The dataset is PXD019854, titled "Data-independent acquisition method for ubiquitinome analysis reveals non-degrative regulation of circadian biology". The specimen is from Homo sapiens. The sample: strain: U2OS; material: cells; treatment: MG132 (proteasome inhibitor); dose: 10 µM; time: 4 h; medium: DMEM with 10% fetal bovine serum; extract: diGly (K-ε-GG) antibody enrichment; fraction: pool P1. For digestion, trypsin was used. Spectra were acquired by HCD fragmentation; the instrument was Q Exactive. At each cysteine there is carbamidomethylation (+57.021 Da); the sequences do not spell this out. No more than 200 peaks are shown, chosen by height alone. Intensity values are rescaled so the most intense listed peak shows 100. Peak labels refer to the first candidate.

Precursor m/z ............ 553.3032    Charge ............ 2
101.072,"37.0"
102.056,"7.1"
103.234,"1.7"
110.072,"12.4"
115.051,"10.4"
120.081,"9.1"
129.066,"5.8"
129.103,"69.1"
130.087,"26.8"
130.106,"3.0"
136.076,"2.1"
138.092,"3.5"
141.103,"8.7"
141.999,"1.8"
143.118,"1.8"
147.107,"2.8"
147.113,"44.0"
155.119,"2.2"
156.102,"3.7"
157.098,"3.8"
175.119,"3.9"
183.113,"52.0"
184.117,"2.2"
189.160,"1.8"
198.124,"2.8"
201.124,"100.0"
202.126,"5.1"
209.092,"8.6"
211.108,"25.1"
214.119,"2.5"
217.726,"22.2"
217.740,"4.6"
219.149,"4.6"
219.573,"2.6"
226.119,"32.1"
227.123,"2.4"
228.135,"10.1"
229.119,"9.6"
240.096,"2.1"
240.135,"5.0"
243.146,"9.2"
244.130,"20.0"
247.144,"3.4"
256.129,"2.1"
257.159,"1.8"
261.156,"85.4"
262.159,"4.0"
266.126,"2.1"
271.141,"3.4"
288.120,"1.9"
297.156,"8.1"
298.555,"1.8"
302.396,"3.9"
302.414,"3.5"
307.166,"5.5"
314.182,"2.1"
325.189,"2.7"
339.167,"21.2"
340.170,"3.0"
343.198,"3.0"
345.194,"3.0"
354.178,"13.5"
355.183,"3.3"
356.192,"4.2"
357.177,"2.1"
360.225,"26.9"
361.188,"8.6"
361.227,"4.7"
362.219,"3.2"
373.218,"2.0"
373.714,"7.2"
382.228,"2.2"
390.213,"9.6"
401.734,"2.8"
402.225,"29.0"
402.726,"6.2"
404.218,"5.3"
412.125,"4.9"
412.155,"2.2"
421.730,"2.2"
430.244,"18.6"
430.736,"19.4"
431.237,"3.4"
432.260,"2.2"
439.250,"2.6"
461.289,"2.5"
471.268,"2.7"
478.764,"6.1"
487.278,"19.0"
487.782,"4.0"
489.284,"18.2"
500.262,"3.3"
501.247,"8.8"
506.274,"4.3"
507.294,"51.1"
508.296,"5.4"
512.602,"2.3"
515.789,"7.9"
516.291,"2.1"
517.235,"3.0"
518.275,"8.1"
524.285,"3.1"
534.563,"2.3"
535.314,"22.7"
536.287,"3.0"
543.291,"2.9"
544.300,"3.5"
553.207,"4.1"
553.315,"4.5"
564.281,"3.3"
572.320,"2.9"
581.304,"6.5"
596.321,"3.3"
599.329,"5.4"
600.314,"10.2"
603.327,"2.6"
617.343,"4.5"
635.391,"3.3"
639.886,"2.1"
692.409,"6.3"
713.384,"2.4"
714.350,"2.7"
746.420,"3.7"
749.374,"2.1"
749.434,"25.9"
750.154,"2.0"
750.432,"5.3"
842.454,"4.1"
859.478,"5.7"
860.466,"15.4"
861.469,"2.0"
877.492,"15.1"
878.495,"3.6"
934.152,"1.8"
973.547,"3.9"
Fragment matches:
- Imm-Q, 101.072
- a1, 102.056
- Imm-F, 120.081
- y1-H2O, 129.103
- y1-NH3, 130.087
- y1-H2O isotope, 130.106
- y1, 147.113
- a2, 201.124
- a2 isotope, 202.126
- b2-H2O, 211.108
- int(VN), 214.119
- int(FV-CO), 219.149
- int(VQ), 228.135
- b2, 229.119
- y2-H2O, 243.146
- y2-NH3, 244.130
- int(FV), 247.144
- y2, 261.156
- y2 isotope, 262.159
- b3-H2O, 339.167
- b3-H2O isotope, 340.170
- y3-NH3, 343.198
- b3, 357.177
- y3, 360.225
- int(FVN), 361.188
- y3 isotope, 361.227
- int(K[GG]F-CO), 362.219
- int(K[GG]F), 390.213
- y6-NH3^2, 430.736
- y6-NH3^2 isotope, 431.237
- y6^2, 439.250
- y4-H2O, 489.284
- y4, 507.294
- y4 isotope, 508.296
- int(QK[GG]F), 518.275
- precursor-H2O^2, 544.300
- b4-H2O, 581.304
- int(K[GG]FVN), 603.327
- int(VQK[GG]F), 617.343
- y5, 749.434
- y5 isotope, 750.432
- y6-NH3, 860.466
- y6-NH3 isotope, 861.469
- y6, 877.492
- y6 isotope, 878.495
Potential peptides:
- EVQK[GG]FVNK (99%)
PTMs: a diglycine remnant of ubiquitin on K4 | Molecular formula: C49H80N14O15 | Precursor mass error: -0.8 ppm | From protein: H/ACA ribonucleoprotein complex subunit 2 (NHP2, Q9NX24)